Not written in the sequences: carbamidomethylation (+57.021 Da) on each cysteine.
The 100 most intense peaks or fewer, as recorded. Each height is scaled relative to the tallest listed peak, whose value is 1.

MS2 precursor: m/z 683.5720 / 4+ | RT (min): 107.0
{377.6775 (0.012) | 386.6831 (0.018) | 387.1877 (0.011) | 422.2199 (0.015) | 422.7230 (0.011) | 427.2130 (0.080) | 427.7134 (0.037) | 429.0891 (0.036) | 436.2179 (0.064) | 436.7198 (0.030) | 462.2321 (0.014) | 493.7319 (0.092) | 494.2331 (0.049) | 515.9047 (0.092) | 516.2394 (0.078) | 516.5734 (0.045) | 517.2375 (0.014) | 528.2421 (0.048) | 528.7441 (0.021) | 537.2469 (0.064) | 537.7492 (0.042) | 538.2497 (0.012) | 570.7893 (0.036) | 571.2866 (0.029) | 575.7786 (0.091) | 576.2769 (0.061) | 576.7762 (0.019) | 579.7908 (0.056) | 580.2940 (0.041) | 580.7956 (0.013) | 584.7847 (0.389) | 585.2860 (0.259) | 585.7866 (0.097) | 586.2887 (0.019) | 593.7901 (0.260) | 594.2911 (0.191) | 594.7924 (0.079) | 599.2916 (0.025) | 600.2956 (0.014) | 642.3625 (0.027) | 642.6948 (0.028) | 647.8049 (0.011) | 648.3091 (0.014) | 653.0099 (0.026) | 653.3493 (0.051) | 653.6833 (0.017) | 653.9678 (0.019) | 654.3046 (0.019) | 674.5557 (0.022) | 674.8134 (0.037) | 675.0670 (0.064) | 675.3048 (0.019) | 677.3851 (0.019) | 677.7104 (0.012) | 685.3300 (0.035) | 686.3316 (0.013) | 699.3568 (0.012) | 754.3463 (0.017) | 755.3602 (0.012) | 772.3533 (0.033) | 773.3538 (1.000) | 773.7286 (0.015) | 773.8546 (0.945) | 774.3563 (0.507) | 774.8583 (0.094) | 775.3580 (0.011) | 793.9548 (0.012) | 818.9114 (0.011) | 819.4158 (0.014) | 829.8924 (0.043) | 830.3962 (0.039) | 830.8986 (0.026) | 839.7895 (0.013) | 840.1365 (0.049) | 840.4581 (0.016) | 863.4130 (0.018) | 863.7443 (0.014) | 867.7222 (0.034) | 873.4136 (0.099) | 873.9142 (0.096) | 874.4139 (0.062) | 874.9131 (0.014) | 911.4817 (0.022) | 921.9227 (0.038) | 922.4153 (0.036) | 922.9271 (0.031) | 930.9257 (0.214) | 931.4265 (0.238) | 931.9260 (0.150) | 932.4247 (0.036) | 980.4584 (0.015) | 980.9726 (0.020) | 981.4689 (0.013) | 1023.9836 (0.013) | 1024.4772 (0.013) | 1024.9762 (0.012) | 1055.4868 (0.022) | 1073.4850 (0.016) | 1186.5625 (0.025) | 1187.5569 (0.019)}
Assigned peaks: 773.35 y(12)++, 515.90 y(12)+++, 829.89 y(13)++ +I, 873.41 y(14)++ +S, 930.93 y(15)++ +D, 980.46 y(16)++ +V, 1023.98 y(17)++ +S, 685.33 b(7), 772.35 b(8) +S, 386.68 b(8)++, 436.22 b(9)++ +V, 493.73 b(10)++ +D, 1073.49 b(11) +S, 537.25 b(11)++, 1186.56 b(12) +I, 593.79 b(12)++, 921.92 y(15)-H2O++, 754.35 b(8)-H2O, 377.68 b(8)-H2O++, 427.21 b(9)-H2O++, 1055.49 b(11)-H2O, 528.24 b(11)-H2O++, 584.78 b(12)-H2O++, 387.19 b(8)++ isotope, 427.71 b(9)-H2O++ isotope, 436.72 b(9)++ isotope, 494.23 b(10)++ isotope, 516.24 y(12)+++ isotope, 516.57 y(12)+++ 2nd isotope, 528.74 b(11)-H2O++ isotope, 537.75 b(11)++ isotope, 538.25 b(11)++ 2nd isotope, 585.29 b(12)-H2O++ isotope, 585.79 b(12)-H2O++ 2nd isotope, 586.29 b(12)-H2O++ 3rd isotope, 594.29 b(12)++ isotope, 594.79 b(12)++ 2nd isotope, 686.33 b(7) isotope, 773.85 y(12)++ isotope, 774.36 y(12)++ 2nd isotope, 774.86 y(12)++ 3rd isotope, 830.40 y(13)++ isotope, 830.90 y(13)++ 2nd isotope, 873.91 y(14)++ isotope, 874.41 y(14)++ 2nd isotope, 874.91 y(14)++ 3rd isotope, 931.43 y(15)++ isotope, 931.93 y(15)++ 2nd isotope, 932.42 y(15)++ 3rd isotope, 1024.48 y(17)++ isotope, 1024.98 y(17)++ 2nd isotope, 1187.56 b(12) isotope
Leading candidate: SGRDTPASVDSIPLEWDHDYDLSR
Confidence in the match: 0.90
Modifications: none | Elemental formula: C117H175N33O43 | Calculated monoisotopic mass: 2730.2522 Da | Precursor error: +2.5 ppm | Intensity explained: 83% | Bonds covered: 6 of 23 | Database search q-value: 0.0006 | Protein: Nesprin-1 (Syne1, Q6ZWR6) | Protein positions: 8274-8297 | Neutral mass: 2730.259 Da | Residues the ladder does not order: S1-A7, P13-R24

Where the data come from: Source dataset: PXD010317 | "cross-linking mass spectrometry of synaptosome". The sample was prepared from Mus musculus. Sample details: run type: fraction series; strain: C57BL/6; material: cerebellum; extract: synaptosome fraction; treatment: DSSO cross-linking; fraction: SCX fraction 17. Peptides were generated by digestion with trypsin. Mass spectrometer: LTQ Orbitrap Elite. Fragmentation method: CID.